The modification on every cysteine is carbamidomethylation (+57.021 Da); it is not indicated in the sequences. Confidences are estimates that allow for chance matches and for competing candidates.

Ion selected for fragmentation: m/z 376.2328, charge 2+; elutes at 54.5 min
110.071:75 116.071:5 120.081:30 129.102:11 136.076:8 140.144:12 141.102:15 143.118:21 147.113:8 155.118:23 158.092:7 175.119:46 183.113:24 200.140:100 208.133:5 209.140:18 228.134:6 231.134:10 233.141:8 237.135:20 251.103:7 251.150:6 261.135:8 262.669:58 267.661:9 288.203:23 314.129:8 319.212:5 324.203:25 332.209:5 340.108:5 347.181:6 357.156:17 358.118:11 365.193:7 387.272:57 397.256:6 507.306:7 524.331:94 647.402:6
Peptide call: AGVHVRI
Confidence: 70%
Competing matches: -
Measured neutral mass: 750.451 Da
Ion assignments:
110.07	imm. H
200.14	a3+
209.14	internal VH-CO
228.13	b3+
237.14	internal VH
262.67	y4++
288.20	y2+
347.18	b4-H2O+
365.19	b4+
387.27	y3+
507.31	y4-NH3+
524.33	y4+

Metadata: Species: Homo sapiens. Peptides were produced with trypsin as the protease. These are HCD spectra acquired on Q Exactive.